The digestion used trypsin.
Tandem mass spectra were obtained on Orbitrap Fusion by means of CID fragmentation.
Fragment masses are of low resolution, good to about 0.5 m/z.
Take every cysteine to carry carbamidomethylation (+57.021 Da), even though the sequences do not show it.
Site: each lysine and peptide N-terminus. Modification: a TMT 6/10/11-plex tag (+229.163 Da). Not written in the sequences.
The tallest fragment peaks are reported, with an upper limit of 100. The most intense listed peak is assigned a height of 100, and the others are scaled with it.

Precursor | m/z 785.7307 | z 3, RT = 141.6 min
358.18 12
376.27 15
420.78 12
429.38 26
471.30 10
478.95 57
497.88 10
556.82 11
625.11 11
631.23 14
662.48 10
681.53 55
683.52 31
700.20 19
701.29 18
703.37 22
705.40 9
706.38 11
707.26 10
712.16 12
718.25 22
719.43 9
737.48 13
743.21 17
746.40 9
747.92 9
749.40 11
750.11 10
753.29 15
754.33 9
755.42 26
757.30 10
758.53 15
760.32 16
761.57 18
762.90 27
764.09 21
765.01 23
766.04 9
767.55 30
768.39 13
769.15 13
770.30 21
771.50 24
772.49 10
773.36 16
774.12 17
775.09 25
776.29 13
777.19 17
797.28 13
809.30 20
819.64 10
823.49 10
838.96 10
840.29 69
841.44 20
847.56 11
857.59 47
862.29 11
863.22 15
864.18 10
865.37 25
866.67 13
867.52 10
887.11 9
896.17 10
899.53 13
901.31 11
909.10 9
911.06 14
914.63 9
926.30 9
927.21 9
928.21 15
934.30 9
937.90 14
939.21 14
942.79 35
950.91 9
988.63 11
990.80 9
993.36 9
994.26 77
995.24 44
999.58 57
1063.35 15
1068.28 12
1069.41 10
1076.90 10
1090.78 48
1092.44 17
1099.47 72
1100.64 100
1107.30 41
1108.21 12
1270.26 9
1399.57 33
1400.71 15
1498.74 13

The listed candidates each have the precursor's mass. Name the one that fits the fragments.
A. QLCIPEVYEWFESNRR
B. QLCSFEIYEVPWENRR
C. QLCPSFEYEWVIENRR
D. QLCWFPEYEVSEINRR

Answer: B (QLCSFEIYEVPWENRR).

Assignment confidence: very strong, 99%
Peak labels: [(358.18, "b1"), (471.30, "b2"), (478.95, "y7++"), (631.23, "b3"), (681.53, "y10++"), (700.20, "b9++ or b4-H2O"), (718.25, "b4"), (719.43, "b4 13C"), (743.21, "y5-NH3"), (750.11, "b10++"), (760.32, "y5"), (819.64, "y12++"), (840.29, "y6-NH3"), (841.44, "y6-NH3 13C"), (857.59, "y6"), (865.37, "b5"), (942.79, "y14++"), (994.26, "b6"), (995.24, "b6 13C"), (999.58, "y15++"), (1090.78, "b15++"), (1107.30, "b7"), (1108.21, "b7 13C"), (1399.57, "b9"), (1400.71, "b9 13C"), (1498.74, "b10")]